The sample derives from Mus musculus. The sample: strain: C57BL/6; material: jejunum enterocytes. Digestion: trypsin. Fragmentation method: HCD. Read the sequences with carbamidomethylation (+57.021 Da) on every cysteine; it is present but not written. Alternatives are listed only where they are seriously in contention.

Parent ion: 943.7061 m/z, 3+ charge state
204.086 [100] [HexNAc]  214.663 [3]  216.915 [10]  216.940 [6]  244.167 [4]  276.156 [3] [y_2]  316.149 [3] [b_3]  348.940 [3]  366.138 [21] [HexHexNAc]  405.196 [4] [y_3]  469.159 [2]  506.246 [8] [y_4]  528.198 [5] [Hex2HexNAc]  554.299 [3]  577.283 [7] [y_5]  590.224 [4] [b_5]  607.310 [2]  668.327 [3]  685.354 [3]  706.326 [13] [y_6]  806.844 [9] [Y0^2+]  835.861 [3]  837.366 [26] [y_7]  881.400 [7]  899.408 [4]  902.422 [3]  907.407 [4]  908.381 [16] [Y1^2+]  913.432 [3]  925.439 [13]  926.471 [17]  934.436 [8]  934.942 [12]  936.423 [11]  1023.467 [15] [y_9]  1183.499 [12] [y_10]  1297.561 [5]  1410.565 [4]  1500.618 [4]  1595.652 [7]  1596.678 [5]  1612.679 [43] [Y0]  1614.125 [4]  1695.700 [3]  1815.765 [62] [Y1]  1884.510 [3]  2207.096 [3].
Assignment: SDIN(+1216.42)CSVMEATEEK (probable)
Calculated mass: 2828.0985 Da
Error: -0.7 ppm
Bond coverage: 9 of 13
Protein match: Dipeptidyl peptidase 1 (Ctsc, P97821)
Location: 50-63
Measured neutral mass: 2828.096 Da
Order not fixed by the main ion series: S1-I3, S6-V7, E13-K14